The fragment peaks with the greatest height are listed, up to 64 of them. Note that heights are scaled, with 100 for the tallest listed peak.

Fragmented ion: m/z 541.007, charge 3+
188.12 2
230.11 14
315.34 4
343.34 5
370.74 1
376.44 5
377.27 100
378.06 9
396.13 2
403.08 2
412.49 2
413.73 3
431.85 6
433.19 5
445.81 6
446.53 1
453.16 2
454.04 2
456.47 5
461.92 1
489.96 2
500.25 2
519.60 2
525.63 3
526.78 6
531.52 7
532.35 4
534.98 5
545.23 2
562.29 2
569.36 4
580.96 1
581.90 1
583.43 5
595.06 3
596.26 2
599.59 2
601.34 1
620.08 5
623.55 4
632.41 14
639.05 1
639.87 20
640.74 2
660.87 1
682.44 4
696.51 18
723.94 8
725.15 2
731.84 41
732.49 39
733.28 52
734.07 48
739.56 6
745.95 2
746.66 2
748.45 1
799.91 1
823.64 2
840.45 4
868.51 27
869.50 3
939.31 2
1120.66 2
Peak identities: 376.44 y1, 731.84 y5, 583.43 y9 2+, 639.87 y10 2+, 343.34 b1, 456.47 b2, 569.36 b3, 682.44 b4, 739.56 b5, 445.81 b6 2+, 595.06 b9 2+, 623.55 b10 2+, 315.34 a1
Match: [TMT6plex]-ILLLGEAQVGK[TMT6plex] and a sodium ion in place of a proton (+21.982 Da), position not fixed by the fragments
Confidence in the match: 90%
Measured neutral mass: 1619.999 Da

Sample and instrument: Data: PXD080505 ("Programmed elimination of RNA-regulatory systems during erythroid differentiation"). Organisms in this study: Homo sapiens and Mus musculus. The sample: material: sorted blood reticulocytes; method: TMT multiplexed, SPS-MS3 with FAIMS; fraction: BPRP fraction 09. The digesting enzyme was trypsin. Fragmentation used: CID. MS2 resolution: low (0.5 m/z tolerance).